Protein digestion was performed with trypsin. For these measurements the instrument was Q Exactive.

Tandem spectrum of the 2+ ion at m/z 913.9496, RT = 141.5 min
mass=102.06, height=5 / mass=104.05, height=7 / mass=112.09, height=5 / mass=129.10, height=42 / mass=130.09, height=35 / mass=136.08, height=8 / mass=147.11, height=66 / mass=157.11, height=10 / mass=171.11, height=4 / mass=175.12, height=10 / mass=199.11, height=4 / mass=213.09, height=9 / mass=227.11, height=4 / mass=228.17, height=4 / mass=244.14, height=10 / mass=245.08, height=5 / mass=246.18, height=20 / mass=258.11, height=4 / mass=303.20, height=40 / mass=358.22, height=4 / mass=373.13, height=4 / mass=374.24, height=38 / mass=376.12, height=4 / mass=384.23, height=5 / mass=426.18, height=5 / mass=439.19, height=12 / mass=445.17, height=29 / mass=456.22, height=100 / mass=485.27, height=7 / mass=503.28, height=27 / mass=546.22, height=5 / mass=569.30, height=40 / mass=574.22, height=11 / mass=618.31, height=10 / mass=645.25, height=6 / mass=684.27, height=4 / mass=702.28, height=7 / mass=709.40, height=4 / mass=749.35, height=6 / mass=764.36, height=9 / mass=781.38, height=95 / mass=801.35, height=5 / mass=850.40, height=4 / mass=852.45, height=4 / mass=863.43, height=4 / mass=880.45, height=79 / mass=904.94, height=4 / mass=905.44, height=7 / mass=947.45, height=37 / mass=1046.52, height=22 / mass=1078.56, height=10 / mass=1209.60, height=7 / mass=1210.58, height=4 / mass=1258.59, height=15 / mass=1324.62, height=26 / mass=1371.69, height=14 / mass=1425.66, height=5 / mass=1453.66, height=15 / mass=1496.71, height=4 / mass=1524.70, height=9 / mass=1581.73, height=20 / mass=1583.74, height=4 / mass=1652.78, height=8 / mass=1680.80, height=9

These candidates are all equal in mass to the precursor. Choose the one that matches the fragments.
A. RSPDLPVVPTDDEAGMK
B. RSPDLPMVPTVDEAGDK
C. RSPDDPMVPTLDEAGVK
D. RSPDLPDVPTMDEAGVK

D, peptide RSPDLPDVPTMDEAGVK. b and y ions that find a matching peak: 8 for A, 8 for B, 16 for C and 24 for D.

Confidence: very high, 99%
Annotated peaks:
E immonium: 102.06
M immonium: 104.05
R-17 immonium: 112.09
y1-18: 129.10
y1-17: 130.09
y1: 147.11
internal PT-28: 171.11
internal PT: 199.11
internal PD: 213.09
b2-17: 227.11
y2-18: 228.17
b2: 244.14
internal DE: 245.08
y2: 246.18
internal EAG: 258.11
y3: 303.20
internal DEAG: 373.13
y4: 374.24
internal MDE: 376.12
b4-17: 439.19
internal PTMD: 445.17
b4: 456.22
y5-18: 485.27
y5: 503.28
b5: 569.30
internal PTMDE: 574.22
y6: 618.31
internal PTMDEA: 645.25
y7: 749.35
b7-17: 764.36
b7: 781.38
y8: 850.40
a8: 852.45
b8-17: 863.43
b8: 880.45
precursor-18^2: 904.94
precursor-17^2: 905.44
y9: 947.45
y10: 1046.52
b10: 1078.56
b11: 1209.60
y12: 1258.59
b12: 1324.62
y13: 1371.69
a13: 1425.66
b13: 1453.66
a14: 1496.71
b14: 1524.70
b15: 1581.73
y16-18: 1652.78
b16: 1680.80